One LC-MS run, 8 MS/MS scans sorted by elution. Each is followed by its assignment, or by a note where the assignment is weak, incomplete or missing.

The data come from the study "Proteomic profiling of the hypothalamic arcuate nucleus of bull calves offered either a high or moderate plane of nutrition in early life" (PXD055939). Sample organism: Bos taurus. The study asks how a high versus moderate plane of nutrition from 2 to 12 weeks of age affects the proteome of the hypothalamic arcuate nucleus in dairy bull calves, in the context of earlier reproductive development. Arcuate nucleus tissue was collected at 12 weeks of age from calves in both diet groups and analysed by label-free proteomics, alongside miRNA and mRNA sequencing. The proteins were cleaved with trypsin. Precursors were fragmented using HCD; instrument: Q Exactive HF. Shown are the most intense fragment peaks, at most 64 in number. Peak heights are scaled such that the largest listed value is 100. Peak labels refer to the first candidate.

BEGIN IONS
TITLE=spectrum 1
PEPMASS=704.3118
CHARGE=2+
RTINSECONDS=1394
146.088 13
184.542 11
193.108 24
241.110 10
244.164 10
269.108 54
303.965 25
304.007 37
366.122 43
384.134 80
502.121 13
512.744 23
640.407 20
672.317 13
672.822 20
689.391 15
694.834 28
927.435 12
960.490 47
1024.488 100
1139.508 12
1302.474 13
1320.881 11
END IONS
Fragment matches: y8 927.435, y9 1024.488, y9²⁺ 512.744, y10 1139.508, b2 269.108, b3 384.134, y9-CH4SO 960.490, b3-H2O 366.122, a2 241.110
Peptide: HMDPPPAPM(ox)QDR, 90%
Precursor mass error: +1.4 ppm; Bonds covered: 3 of 11; Protein: Microtubule associated protein 1B (MAP1B, A0A3Q1MTY6); Taxon: Bos taurus; Observed mass: 1406.609 Da

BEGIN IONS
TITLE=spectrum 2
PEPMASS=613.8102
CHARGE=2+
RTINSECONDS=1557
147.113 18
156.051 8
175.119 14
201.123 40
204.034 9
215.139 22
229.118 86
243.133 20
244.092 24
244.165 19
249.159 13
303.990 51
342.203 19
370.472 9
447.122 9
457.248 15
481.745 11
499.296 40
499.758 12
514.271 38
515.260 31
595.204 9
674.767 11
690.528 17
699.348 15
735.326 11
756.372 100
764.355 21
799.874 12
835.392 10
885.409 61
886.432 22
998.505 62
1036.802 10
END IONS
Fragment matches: y1 175.119, y4 457.248, y5 514.271, y7 699.348, y8 756.372, y9 885.409, y10 998.505, y10²⁺ 499.758, b2 229.118, b3 342.203, a2 201.123, internal EL-CO 215.139, internal EL 243.133, internal EGG 244.092
Peptide: VELEGGQGPGQR, 99%
Precursor mass error: +0.6 ppm; Bonds covered: 7 of 11; Protein: Integrin alpha-7 (ITGA7, A0AAA9TPF9); Taxon: Bos taurus; Observed mass: 1225.606 Da

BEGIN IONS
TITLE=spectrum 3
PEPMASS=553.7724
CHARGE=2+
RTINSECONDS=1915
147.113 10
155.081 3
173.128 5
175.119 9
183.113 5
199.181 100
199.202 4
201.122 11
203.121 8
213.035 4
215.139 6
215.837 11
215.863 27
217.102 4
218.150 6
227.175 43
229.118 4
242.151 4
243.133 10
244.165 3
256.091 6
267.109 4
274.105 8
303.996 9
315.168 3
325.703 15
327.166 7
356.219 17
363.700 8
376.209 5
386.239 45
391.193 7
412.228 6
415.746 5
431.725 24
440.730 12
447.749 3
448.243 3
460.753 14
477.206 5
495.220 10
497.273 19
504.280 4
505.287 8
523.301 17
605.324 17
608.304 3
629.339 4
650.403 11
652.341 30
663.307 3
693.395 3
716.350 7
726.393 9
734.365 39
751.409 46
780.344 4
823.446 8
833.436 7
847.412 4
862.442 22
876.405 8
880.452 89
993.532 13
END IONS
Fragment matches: y1 175.119, y3 391.193, y4 504.280, y5 605.324, y6 734.365, y7 833.436, b3 274.105, b7 716.350, b3-H2O 256.091
Peptide: GDTVETLSER, 90%
Precursor mass error: +4.6 ppm; Bonds covered: 6 of 9; Protein: Trifunctional purine biosynthetic protein adenosine-3 (GART, Q59A32); Taxon: Bos taurus; Observed mass: 1105.530 Da

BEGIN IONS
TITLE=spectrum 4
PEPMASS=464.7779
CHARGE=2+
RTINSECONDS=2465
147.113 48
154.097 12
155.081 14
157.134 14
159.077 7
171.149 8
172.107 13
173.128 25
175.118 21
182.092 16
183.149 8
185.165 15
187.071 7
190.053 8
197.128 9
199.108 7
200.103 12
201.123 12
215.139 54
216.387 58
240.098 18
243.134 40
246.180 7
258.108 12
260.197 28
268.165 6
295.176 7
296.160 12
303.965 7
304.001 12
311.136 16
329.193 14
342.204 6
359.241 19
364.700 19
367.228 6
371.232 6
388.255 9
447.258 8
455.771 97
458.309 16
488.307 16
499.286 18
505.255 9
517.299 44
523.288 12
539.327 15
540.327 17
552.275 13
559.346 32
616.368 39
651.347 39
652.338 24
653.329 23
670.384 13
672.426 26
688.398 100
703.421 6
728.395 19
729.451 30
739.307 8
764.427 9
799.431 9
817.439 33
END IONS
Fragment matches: y1 147.113, y2 260.197, y3 388.255, y4 517.299, y5 616.368, y6 729.451, b2 200.103, y3-NH3 371.232, y4-H2O 499.286, b2-H2O 182.092, b3-H2O 295.176, b3-NH3 296.160, b5-H2O 523.288, b6-H2O 651.347, b7-H2O 764.427, a2 172.107, precursor-H2O²⁺ 455.771, internal LVE 342.204
Peptide: QALVEQLK, 99%
Precursor mass error: +2.5 ppm; Bonds covered: 6 of 7; Protein: E3 UFM1-protein ligase 1 (UFL1, A1A4I9); Taxon: Bos taurus; Observed mass: 927.541 Da

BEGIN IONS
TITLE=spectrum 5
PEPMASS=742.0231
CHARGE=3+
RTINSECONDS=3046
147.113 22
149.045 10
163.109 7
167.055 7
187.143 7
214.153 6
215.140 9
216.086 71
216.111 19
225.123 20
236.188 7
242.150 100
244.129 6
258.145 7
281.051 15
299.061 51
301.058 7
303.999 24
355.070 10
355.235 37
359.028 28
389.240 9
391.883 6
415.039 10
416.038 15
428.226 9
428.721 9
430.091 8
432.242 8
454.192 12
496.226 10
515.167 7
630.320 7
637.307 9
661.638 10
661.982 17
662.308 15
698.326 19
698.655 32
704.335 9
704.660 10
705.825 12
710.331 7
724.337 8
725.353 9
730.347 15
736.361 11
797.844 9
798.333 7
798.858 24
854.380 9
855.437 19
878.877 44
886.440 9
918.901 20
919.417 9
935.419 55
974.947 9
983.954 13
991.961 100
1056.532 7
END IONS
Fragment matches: y1 147.113, y3 389.240, y10²⁺ 637.307, y11²⁺ 705.825, y13²⁺ 798.858, y14²⁺ 878.877, y15²⁺ 935.419, y16²⁺ 991.961, y16³⁺ 661.638, b2 242.150, b3 355.235, b16²⁺ 974.947, y2-H2O 258.145, b2-NH3 225.123, a2 214.153
Peptide: LQLLC(cam)GEHRPEDEEELEK, 99%
Precursor mass error: -0.1 ppm; Bonds covered: 9 of 17; Protein: Metaxin-1 (MTX1, Q2TBS1); Taxon: Bos taurus; Observed mass: 2223.047 Da

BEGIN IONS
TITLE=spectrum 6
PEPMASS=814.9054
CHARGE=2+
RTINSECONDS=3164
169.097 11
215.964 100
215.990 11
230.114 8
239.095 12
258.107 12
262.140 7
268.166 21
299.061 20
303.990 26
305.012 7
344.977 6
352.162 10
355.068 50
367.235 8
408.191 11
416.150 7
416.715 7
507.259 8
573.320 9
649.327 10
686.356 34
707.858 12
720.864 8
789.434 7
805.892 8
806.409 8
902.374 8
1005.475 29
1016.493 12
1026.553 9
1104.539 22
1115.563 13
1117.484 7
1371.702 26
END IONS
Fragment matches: y9 1005.475, y10 1104.539, y13 1371.702, y13²⁺ 686.356, b2 258.107, b4-H2O 408.191, b5-H2O 507.259, a2 230.114, precursor-H2O²⁺ 805.892, internal PAV 268.166, internal PAVV 367.235
Peptide: EQPAVVGLDSEEVEK, 60%
Observed mass: 1627.796 Da

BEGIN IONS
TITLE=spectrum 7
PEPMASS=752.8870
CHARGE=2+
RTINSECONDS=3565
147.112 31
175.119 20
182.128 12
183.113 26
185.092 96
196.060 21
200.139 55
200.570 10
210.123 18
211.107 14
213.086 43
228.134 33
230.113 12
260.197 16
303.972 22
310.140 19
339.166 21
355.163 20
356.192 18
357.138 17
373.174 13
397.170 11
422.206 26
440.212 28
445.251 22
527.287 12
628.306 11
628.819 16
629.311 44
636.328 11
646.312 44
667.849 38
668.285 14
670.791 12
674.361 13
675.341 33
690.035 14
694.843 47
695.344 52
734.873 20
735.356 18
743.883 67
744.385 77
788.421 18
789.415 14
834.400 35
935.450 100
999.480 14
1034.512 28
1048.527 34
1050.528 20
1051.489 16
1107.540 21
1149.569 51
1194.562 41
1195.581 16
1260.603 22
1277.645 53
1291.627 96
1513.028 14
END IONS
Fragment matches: y1 147.112, y2 260.197, y6 674.361, y7 834.400, y8 935.450, y9 1048.527, y10 1149.569, y11 1277.645, b2 228.134, b3 356.192, y11-NH3 1260.603, b2-H2O 210.123, b2-NH3 211.107, b3-NH3 339.166, b4-NH3 440.212, a2 200.139, precursor-H2O²⁺ 743.883, precursor-NH3²⁺ 744.385
Peptide: QVQTLTC(cam)EVDALK, 99%
Precursor mass error: -0.6 ppm; Bonds covered: 8 of 12; Protein: Vimentin (VIM, P48616); Taxon: Bos taurus; Observed mass: 1503.759 Da

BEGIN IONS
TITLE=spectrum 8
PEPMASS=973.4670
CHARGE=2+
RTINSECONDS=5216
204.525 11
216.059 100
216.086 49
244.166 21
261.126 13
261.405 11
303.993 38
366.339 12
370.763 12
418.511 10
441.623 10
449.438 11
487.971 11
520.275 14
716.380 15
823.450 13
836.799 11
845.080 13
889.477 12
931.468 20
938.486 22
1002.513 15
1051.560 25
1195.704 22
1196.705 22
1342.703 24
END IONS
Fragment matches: y7 823.450, y8 938.486, y9 1051.560, y11 1342.703
Peptide: GSC(cam)GLEYQLDYTELGLK, 90%
Precursor mass error: +2.9 ppm; Bonds covered: 4 of 16; Protein: Store-operated calcium entry-associated regulatory factor (SARAF, Q08E24); Taxon: Bos taurus; Observed mass: 1944.919 Da